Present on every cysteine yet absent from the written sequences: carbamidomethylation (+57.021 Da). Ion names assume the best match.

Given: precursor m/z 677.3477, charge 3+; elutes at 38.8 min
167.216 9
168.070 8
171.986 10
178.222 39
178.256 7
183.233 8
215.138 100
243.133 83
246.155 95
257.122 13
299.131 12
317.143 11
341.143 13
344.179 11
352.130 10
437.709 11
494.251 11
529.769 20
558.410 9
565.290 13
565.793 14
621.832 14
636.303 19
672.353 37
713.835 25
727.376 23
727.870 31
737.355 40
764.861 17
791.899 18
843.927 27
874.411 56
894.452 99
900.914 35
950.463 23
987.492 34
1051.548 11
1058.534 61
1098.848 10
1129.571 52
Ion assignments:
y2+ +AR: 246.155
y5+ +QFD: 636.303
y6+ +T: 737.355
y7+ +H: 874.411
y7++: 437.709
y8+ +L: 987.492
y8++: 494.251
y9+ +A: 1058.534
y9++: 529.769
y10+ +A: 1129.571
y10++: 565.290
y11++ +L: 621.832
y12++ +T: 672.353
y15++ +SQQ: 843.927
y16++ +T: 894.452
b2+ +IE: 243.133
b3+ +T: 344.179
y13-H2O++: 727.376
y13-NH3++: 727.870
y14-NH3++: 791.899
y17-NH3++: 950.463
a2+: 215.138
QQ internal: 257.122
TSQ-H2O internal: 299.131
TSQ internal: 317.143
y10++ iso1: 565.793
Putative IDs:
1. IETSQQTLAALHTQFDAR - very strong
Modifications: none | Elemental formula: C87H140N26O30 | Calculated monoisotopic mass: 2029.0229 Da | Backbone bonds with an ion: 11 of 17 | From protein: Conserved transmembrane protein (MSMEI_4373, I7G5A6) | Protein positions: 341-358 | Species: Mycolicibacterium smegmatis | Residues the ladder does not order: I1-E2, S4-Q6, Q14-D16, A17-R18

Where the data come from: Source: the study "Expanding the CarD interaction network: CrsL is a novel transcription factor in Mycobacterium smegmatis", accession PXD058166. Source organism: Mycolicibacterium smegmatis. Sample details: material: cells; genotype: CarD-FLAG; treatment: anhydrotetracycline induction; dose: 1 ng/mL anhydrotetracycline; time: stationary phase (24 h); medium: Middlebrook 7H9 with 0.2% glycerol and 0.05% Tween 80; extract: anti-FLAG immunoprecipitation eluate. Enzymatic digestion was performed using trypsin. The instrument in this experiment was Orbitrap Fusion Lumos; ions were fragmented by HCD.